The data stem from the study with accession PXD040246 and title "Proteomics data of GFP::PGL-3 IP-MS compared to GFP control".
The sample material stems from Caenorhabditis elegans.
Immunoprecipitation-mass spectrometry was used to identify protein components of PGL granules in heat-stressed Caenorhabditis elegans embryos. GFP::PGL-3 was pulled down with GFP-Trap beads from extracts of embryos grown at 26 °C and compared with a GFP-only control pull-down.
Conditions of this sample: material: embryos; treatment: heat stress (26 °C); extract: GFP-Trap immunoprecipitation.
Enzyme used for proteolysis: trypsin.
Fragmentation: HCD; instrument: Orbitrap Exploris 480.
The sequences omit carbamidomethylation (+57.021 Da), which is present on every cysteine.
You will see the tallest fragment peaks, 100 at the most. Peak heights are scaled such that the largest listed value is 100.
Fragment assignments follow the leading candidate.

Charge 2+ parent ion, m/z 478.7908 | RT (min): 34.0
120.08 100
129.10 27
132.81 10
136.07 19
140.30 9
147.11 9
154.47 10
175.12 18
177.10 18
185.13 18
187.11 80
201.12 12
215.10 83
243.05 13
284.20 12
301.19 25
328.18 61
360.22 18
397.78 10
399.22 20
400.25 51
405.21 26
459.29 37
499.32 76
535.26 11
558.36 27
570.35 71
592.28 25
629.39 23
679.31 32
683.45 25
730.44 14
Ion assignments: 215.10 = b2 | 187.11 = a2 | 328.18 = b3 | 459.29 = y5 | 129.10 = y1-H2O | 558.36 = y6 | 629.39 = y7 | 399.22 = b4 | 201.12 = y2-NH3 | 284.20 = IAV internal | 147.11 = y1
Best match: VDIAVAGLAK (very strong, 99%)
Modifications: none | Elemental formula: C43H77N11O13 | Calculated mass: 955.5702 Da | Error: -3.3 ppm | Cleavages seen: 5 of 9 | Species: Caenorhabditis elegans | Order not fixed by the main ion series: V1-D2, A6-A9